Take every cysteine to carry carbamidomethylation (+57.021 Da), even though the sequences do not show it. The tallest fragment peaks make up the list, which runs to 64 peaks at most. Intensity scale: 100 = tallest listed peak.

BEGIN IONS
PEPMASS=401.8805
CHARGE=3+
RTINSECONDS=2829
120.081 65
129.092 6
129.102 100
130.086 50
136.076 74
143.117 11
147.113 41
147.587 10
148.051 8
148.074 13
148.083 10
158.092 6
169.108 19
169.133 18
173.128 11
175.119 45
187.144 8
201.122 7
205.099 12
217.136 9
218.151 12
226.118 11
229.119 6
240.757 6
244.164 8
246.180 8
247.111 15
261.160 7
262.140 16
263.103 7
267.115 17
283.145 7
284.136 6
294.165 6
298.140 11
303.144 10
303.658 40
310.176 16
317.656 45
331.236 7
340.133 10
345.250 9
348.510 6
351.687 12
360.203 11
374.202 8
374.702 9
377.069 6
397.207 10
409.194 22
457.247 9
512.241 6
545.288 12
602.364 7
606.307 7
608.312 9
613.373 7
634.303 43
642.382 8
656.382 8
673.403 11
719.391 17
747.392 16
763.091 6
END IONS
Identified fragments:
mz,ion
120.081,immonium F
129.102,y1-18
130.086,y1-17
136.076,immonium Y
147.113,y1
147.587,b2^2+
205.099,b3^2+
294.165,b2
310.176,y2
317.656,b5^2+
374.202,b6^2+
409.194,b3
457.247,y3
606.307,a5
634.303,b5
719.391,a6
747.392,b6
Candidates, best first: {"HRDPQLFYK": "very strong, 99%"}
Formula: C56H82N16O14; Cleavages seen: 6 of 8; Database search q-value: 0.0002; Protein match: Vacuolar protein sorting-associated protein 18 homolog (VPS18, Q9P253); Taxon: Homo sapiens; Measured neutral mass: 1202.620 Da; Residues whose order the peaks leave open: H1-R2, P4-Q5

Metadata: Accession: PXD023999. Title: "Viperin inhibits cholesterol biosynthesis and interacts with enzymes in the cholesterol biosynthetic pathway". Organism: Homo sapiens. Sample details: strain: HEK293T; material: cells; genotype: 3x-FLAG-viperin overexpression; treatment: anti-FLAG pull-down; extract: anti-FLAG immunoprecipitation. Digestion protease: trypsin. Which instrument and fragmentation? Orbitrap Fusion and HCD.